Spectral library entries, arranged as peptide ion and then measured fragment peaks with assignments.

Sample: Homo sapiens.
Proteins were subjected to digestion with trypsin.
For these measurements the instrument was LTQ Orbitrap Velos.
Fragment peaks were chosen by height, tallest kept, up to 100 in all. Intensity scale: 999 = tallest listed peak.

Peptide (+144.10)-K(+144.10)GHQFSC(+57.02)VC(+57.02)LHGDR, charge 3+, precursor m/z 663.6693
101.072;12 immonium Q
110.072;81 immonium H
120.082;23 immonium F
133.045;23 immonium C(cam)
145.109;26 cleaved tag
158.094;13 y1-17
163.121;70
175.121;194 y1
195.090;24 internal-GH
231.116;17
232.113;14
242.619;52 y4^2
246.129;11
248.142;16
251.154;11 internal-LH
290.148;13 y2
291.196;10
291.221;20
291.703;10
292.203;209
297.711;26
306.201;116 b3^2
306.692;14
306.721;53
310.119;20 internal-HGD
314.714;119
327.145;13
335.154;13
347.171;125 y3
348.236;47
355.232;11
356.233;159
361.225;13 b4-18^2
369.229;28
369.731;28
370.230;420 b4^2
379.178;26 y6^2
382.227;13
417.313;15 b1
421.256;28
424.199;19
429.768;149
443.266;11
443.766;136 b5^2
444.052;49
444.251;284
444.344;11
444.501;999
467.205;23 y4-17
469.763;19
473.286;28
474.330;11 b2
477.777;13
478.277;151 b6-18^2
484.232;184 y4
487.283;65 b6^2
495.796;16
508.730;16 y8^2
512.788;84
521.794;97
544.295;20
552.245;15 y9^2
553.301;89
558.294;45 b7-18^2
567.299;83 b7^2
571.328;34
583.234;14
583.399;95 a3
595.349;12
597.317;113 y5
602.835;37
610.400;11
611.395;157 b3
616.835;39 b8^2
628.421;14
637.075;10
651.345;87
657.671;33 precursor-18^3
657.999;65 precursor-17^3
680.806;19 y11-18^2
681.304;25 y11-17^2
682.854;26
696.851;34 b9^2
708.386;11
711.457;11 a4
717.374;11
739.456;64 b4
740.323;21 y6-17
757.350;247 y6
834.444;12
842.925;11
856.419;98 y7
886.527;16 b5
907.948;12 b13^2
922.949;26
1016.451;37 y8
1103.484;73 y9
1250.554;89 y10
Certainty: 0.90

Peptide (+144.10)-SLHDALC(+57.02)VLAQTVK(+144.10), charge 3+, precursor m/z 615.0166
102.055;27
110.071;315 immonium H
120.081;368
133.043;255 immonium C(cam)
133.086;43
136.076;139
145.108;163 cleaved tag
159.092;34
163.119;403
175.119;67
183.076;34
183.150;50
185.092;33
185.130;31 internal-AL
185.164;35
200.103;70 internal-AQ
201.124;29 internal-TV
212.103;42
213.087;32
228.182;64
232.112;93 internal-C(+57.02)V-28
260.106;60 internal-C(+57.02)V
280.180;48
283.141;60
291.215;999 y1
299.160;415 b4^2
301.148;30
301.195;112 y4-18^2
305.140;60
320.188;34
320.685;46
334.186;81
334.678;734 b5^2
345.225;28 b2
348.236;84
357.070;46
362.254;38
373.190;28 internal-LC(+57.02)V
377.223;110
388.265;37
390.284;242 y2
391.220;297 b6^2
393.719;47
395.544;66
399.733;73
407.720;56
425.731;991
429.088;110
444.521;28
454.283;41
457.238;510
461.271;26
462.723;49
464.262;40
465.281;56
471.236;940 b7^2
473.321;44 y3-18
475.266;236
479.281;97
482.284;85 b3
486.305;36
491.332;481 y3
506.772;94
520.768;185 b8^2
521.784;50
529.298;32
568.822;32
569.325;39
574.338;31
577.303;32
577.818;35
584.358;67
592.317;36
592.813;65
593.324;43
594.315;27
597.310;246 b4
601.381;109 y4-18
602.364;313 y4-17
619.392;211 y4
634.367;35
651.356;44
655.393;48
666.344;38
667.349;42
668.349;410 b5
672.418;91 y5-18
690.427;508 y5
718.390;40
753.444;57
774.404;29
781.432;398 b6
785.497;32 y6-18
799.489;40
803.511;249 y6
850.455;187
902.588;35 y7
941.464;99 b7
974.505;27
1040.532;35 b8
Certainty: 0.99

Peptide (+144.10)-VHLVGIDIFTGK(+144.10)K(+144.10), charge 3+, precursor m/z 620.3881
110.071;402 immonium H
120.081;296 immonium F
143.118;102 internal-GI-28
145.108;485 cleaved tag
163.119;160
166.061;47
171.113;59 internal-GI
183.150;163
185.165;134 internal-LV-28
201.124;88 internal-ID-28
211.145;88
213.160;71 internal-LV
216.183;158 a1
223.156;393 internal-HL-28
228.183;90
229.118;54 internal-ID
233.165;58
237.135;204
244.178;216 b1
251.151;530 internal-HL
270.182;86 internal-LVG
286.140;165 internal-GID
291.216;428 y1
310.722;49 y3^2
332.208;123
350.219;145 internal-HLV
361.245;193 y4^2
381.238;279 b2
385.209;87 internal-VGID
402.247;80
420.258;186
431.273;48 internal-TGK(+144.10)
434.780;437 y5^2
439.765;549 b7^2
443.760;116
449.286;52
449.766;87
462.936;88
466.327;114 a3
470.299;62
476.333;52
482.315;102 y6-18^2
490.323;70
490.821;84
491.321;999 y6^2
494.321;525 b3
498.293;72
517.331;81
519.327;391
522.329;53
529.306;72
531.336;71
534.980;298
539.332;152 y12^3
544.311;215
548.836;276 y7^2
557.803;101
563.415;132 y2
572.676;130
577.383;62
580.017;69
582.006;60
593.391;353 b4
605.378;112 y8^2
614.387;68 precursor-18^3
624.883;58 y9-18^2
632.411;166
632.888;61
633.888;663 y9^2
635.346;109
650.412;260 b5
657.377;53
674.416;79 y10-18^2
682.422;47
682.917;68
683.423;706 y10^2
693.901;179
720.488;46
721.483;954 y4
724.451;52
729.464;405
739.965;296 y11^2
763.494;59 b6
789.462;48
801.965;163
808.494;225 y12^2
815.964;201
837.531;59
850.540;49 y5-18
858.030;122
858.518;170
868.551;604 y5
872.507;159
878.524;315 b7
981.638;120 y6
1096.661;137 y7
1114.595;49
1221.730;49
1266.768;126 y9
1365.835;79 y10
Certainty: 0.99

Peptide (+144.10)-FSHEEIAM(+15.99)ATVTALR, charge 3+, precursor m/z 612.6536
102.055;78 immonium E
110.071;397 immonium H
120.081;165 immonium F
136.076;127
138.055;77
145.108;166
145.116;58
155.082;57
158.093;45 y1-17
159.092;81
163.119;413
173.129;42
175.119;256 y1
183.150;36
185.093;54
195.159;82
209.157;101
213.087;56
219.080;69 internal-AM(+15.99)
226.119;34
228.184;77
235.120;41
244.642;81
251.701;57
258.639;81 b3^2
259.682;38
265.699;56
270.109;42
271.177;38 y2-17
273.680;78
280.180;59 y5^2
291.216;430
301.200;49
309.163;72
323.160;278 b4^2
325.237;185
330.221;56
339.234;153
355.071;46
357.069;73
359.240;61 y3
362.253;42
373.684;163
374.772;41
378.249;39
384.152;43
386.679;36
387.682;999 b5^2
388.267;64
390.285;54
402.248;57
404.300;116
410.762;38
421.221;87
428.274;84
430.226;189
435.219;35 b6-18^2
436.262;74
443.262;55 y4-17
444.219;272 b6^2
444.262;110
444.501;129
449.270;35
460.289;244 y4
470.735;42 b7-18^2
479.742;292 b7^2
488.275;95 a3
488.593;72
498.256;42 b3-18
500.242;36
504.284;38
507.314;46
516.270;172 b3
521.257;47
529.319;111
530.330;39
553.259;80 b8^2
559.357;258 y5
565.311;55
574.404;62
631.818;39
642.400;52 y6-18
645.314;147 b4
659.676;36
660.406;327 y6
692.029;50
694.353;38
708.420;57
713.439;73 y7-18
729.745;42
730.075;64
731.444;357 y7
744.405;44
774.356;300 b5
814.482;166 y8-64
834.423;100
878.479;41 y8
885.520;126 y9-64
887.425;38
924.445;44
Certainty: 0.99

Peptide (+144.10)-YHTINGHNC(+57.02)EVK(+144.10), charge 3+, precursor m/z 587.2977
110.071;702 immonium H
145.107;298 cleaved tag
163.118;241
167.093;118 internal-GH-28
175.119;133
187.144;62
195.088;90 internal-GH
228.182;63
239.114;115 internal-HT
252.109;68 internal-HN
264.109;53
275.080;56 internal-NC(+57.02)
280.178;57 a1
284.103;36
291.215;632 y1
301.129;166
308.172;129 b1
390.283;413 y2
402.177;43
404.123;37 internal-NC(+57.02)E
415.717;50 b6^2
416.759;60
444.275;145
444.515;471
445.712;111
445.768;824
445.916;999
446.024;172
452.730;47
457.220;44 y6-17^2
461.243;69
461.736;214
465.733;163 y6^2
470.249;317
476.724;47
484.246;115 b7^2
494.241;57 y7^2
501.316;163 y3-18
502.253;110
519.326;229 y3
523.259;68
525.228;35
526.632;74
528.268;220 b3-18
531.805;40
532.760;54 b8-17^2
541.267;174 b8^2
542.753;55 y8-17^2
546.278;120 b3
551.263;79 y8^2
552.816;45
572.831;36
573.347;42
573.579;41
575.623;46
575.953;85
577.342;43
577.589;36
579.837;43
581.294;73 precursor-18^3
581.625;195 precursor-17^3
583.839;88
584.089;220
584.339;186
593.017;52
599.284;37
607.799;54 y9^2
608.314;42
631.371;36 a4
641.357;115 b4-18
649.820;58 y10-17^2
658.327;108 y10^2
659.354;60 b4
662.332;46 y4-17
679.357;479 y4
693.402;53
709.338;40
717.852;76 y11-18^2
718.352;114 y11-17^2
719.887;39
724.744;42
726.857;77 y11^2
730.085;70
730.415;150
735.753;45
736.087;228
759.347;47
773.401;135 b5
776.371;160 y5-17
787.385;41
793.399;468 y5
799.879;47
804.366;40
808.389;48
808.891;59
812.415;54 b6-18
830.426;218 b6
987.482;37 y7
1101.516;46 y8
1214.608;37 y9
Certainty: 0.99